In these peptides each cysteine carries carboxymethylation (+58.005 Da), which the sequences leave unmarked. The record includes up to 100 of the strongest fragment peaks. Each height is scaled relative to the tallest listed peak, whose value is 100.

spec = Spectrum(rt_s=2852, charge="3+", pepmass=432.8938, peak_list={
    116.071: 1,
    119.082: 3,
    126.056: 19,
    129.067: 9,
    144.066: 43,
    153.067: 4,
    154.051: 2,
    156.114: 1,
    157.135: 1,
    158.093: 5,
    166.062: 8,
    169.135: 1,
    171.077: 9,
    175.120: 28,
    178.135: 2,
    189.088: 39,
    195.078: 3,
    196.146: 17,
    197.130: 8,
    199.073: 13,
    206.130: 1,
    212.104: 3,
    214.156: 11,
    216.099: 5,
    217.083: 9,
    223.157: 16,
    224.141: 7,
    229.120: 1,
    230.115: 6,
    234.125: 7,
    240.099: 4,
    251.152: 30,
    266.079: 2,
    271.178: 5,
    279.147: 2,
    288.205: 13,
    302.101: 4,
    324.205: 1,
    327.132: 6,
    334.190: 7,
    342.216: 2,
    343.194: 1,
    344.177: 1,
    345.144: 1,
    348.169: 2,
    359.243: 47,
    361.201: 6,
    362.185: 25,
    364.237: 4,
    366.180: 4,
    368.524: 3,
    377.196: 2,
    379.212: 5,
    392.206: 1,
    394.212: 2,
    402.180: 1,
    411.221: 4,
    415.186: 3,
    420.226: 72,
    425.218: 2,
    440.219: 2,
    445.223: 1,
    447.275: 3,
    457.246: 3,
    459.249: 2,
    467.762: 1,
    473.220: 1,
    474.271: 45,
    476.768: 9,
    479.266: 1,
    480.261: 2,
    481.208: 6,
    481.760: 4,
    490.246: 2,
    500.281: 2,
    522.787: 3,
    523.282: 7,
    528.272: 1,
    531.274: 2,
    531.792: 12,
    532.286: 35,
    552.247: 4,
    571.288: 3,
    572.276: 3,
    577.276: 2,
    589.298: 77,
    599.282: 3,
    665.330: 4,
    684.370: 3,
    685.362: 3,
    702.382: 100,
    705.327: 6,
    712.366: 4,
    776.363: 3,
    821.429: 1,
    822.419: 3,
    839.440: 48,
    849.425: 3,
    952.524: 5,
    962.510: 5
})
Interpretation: DTQIHLDDALR
Assignment confidence: long shot, 30%
Next best: DTQLHLDDAIR, long shot, 30%; DTQLHLDDALR, long shot, 30%
Precursor neutral mass: 1295.660 Da
Annotated peaks for the leading candidate: 175.12: y1 | 288.21: y2 | 359.24: y3 | 474.27: y4 | 589.30: y5 | 702.38: y6 | 839.44: y7 | 420.23: y7++ | 952.52: y8 | 476.77: y8++ | 217.08: b2 | 345.14: b3 | 158.09: y1-NH3 | 271.18: y2-NH3 | 342.22: y3-NH3 | 457.25: y4-NH3 | 571.29: y5-H2O | 572.28: y5-NH3 | 684.37: y6-H2O | 685.36: y6-NH3 | 821.43: y7-H2O | 822.42: y7-NH3 | 411.22: y7-H2O++ | 467.76: y8-H2O++ | 531.79: y9-H2O++ | 532.29: y9-NH3++ | 199.07: b2-H2O | 327.13: b3-H2O | 440.22: b4-H2O | 577.28: b5-H2O | 189.09: a2 | 212.10: internal TQ-H2O | 223.16: internal IH-CO | 229.12: internal LD | 230.12: internal TQ | 251.15: internal IH | 302.10: internal DDA | 364.24: internal IHL | 366.18: internal HLD | 379.21: internal QIH | 415.19: internal LDDA | 479.27: internal IHLD | 480.26: internal TQIH | 481.21: internal HLDD

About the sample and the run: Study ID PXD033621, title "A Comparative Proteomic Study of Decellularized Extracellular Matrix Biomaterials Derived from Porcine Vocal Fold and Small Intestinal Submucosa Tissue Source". The specimen is from Sus scrofa. Recorded for this sample: material: vocal fold; treatment: decellularized. Proteins were subjected to digestion with trypsin. Spectra from Orbitrap Fusion.